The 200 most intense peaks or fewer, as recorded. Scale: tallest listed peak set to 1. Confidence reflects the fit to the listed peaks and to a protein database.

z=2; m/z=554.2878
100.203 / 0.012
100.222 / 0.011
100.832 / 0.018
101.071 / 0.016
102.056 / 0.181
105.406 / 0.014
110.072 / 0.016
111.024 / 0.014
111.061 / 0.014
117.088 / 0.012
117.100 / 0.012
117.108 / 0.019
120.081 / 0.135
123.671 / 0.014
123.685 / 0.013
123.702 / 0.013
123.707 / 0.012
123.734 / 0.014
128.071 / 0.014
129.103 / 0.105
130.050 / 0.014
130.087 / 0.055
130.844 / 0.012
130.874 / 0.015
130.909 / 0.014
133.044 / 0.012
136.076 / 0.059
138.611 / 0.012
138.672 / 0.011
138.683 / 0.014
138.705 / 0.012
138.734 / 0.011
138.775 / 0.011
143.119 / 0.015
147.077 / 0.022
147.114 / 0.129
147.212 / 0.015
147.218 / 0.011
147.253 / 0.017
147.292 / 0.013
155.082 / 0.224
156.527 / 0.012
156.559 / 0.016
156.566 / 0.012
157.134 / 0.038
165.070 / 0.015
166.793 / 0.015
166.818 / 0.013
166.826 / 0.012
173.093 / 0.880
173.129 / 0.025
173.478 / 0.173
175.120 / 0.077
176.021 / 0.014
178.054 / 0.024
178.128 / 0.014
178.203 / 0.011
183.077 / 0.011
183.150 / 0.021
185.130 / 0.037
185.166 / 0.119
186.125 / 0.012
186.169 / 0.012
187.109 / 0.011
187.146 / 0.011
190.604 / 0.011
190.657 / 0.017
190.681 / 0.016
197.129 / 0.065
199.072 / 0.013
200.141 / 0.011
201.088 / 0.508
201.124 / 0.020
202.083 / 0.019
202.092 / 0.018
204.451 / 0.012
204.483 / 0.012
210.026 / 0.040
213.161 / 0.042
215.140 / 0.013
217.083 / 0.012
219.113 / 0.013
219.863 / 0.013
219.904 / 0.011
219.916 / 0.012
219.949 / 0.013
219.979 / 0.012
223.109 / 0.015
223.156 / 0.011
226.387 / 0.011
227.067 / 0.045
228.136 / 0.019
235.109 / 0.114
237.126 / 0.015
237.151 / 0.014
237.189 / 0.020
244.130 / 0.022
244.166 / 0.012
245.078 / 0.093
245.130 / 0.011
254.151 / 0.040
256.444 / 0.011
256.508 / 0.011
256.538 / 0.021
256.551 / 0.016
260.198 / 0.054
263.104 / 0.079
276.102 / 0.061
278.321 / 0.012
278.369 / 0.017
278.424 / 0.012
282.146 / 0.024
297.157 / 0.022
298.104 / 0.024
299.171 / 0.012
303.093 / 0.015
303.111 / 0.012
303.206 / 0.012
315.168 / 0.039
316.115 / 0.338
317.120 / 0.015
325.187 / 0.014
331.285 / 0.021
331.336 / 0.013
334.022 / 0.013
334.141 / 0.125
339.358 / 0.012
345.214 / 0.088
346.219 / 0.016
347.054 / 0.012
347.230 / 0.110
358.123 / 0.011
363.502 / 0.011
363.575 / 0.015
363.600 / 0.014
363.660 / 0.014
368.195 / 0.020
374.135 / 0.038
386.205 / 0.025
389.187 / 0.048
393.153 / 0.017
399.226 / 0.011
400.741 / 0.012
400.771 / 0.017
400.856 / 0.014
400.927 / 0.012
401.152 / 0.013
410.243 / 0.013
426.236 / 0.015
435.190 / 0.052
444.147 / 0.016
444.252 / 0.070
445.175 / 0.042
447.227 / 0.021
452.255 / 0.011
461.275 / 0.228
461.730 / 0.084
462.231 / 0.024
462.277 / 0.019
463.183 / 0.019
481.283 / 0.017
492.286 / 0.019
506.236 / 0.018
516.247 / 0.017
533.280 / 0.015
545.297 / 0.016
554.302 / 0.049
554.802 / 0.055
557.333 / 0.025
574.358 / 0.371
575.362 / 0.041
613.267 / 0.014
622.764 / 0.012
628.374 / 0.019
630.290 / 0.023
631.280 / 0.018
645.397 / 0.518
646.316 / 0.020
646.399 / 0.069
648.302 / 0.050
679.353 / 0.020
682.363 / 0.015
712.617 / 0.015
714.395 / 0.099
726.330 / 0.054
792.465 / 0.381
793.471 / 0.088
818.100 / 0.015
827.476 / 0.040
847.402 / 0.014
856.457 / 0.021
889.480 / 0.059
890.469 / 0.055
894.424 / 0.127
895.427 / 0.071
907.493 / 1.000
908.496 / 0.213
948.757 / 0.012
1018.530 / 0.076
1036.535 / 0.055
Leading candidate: AEDFALNSLK (confidence 0.99)
Species: Nitratidesulfovibrio vulgaris | Measured neutral mass: 1106.561 Da | Stretches of unproven order: none
Matched peaks: 147.114 -> y1, 260.198 -> y2, 347.230 -> y3, 461.275 -> y4, 574.358 -> y5, 645.397 -> y6, 792.465 -> y7, 907.493 -> y8, 1036.535 -> y9, 201.088 -> b2, 316.115 -> b3, 463.183 -> b4, 129.103 -> y1-H2O, 130.087 -> y1-NH3, 444.252 -> y4-NH3, 557.333 -> y5-NH3, 628.374 -> y6-NH3, 889.480 -> y8-H2O, 890.469 -> y8-NH3, 1018.530 -> y9-H2O, 183.077 -> b2-H2O, 298.104 -> b3-H2O, 445.175 -> b4-H2O, 173.093 -> a2, 435.190 -> a4, 157.134 -> internal AL-CO, 173.129 -> internal SL-CO, 185.130 -> internal AL, 200.141 -> internal LN-CO, 201.124 -> internal SL, 202.083 -> internal NS, 217.083 -> internal ED-CO, 219.113 -> internal FA, 227.067 -> internal ED-H2O, 228.136 -> internal LN, 235.109 -> internal DF-CO, 245.078 -> internal ED, 263.104 -> internal DF, 297.157 -> internal LNS-H2O, 299.171 -> internal ALN, 315.168 -> internal LNS, 334.141 -> internal DFA, 386.205 -> internal ALNS, 447.227 -> internal DFAL, 102.056 -> imm. E, 120.081 -> imm. F, 202.092 -> b2 iso1, 317.120 -> b3 iso1, 462.277 -> y4 iso1, 575.362 -> y5 iso1, 646.399 -> y6 iso1, 793.471 -> y7 iso1, 908.496 -> y8 iso1

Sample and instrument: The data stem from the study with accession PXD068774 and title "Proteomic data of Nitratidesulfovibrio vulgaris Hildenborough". The sample was sourced from Nitratidesulfovibrio vulgaris str. Hildenborough. Recorded for this sample: strain: Hildenborough DSM 644; material: whole cell pellet; treatment: no sulfamethoxazole; dose: 0 µM; medium: hydrogen, acetate, sulfate; time: day 31, late stationary phase; extract: tryptic digest of crude extract. Digestion was done with trypsin. Instrument = Orbitrap Fusion; fragmentation = HCD.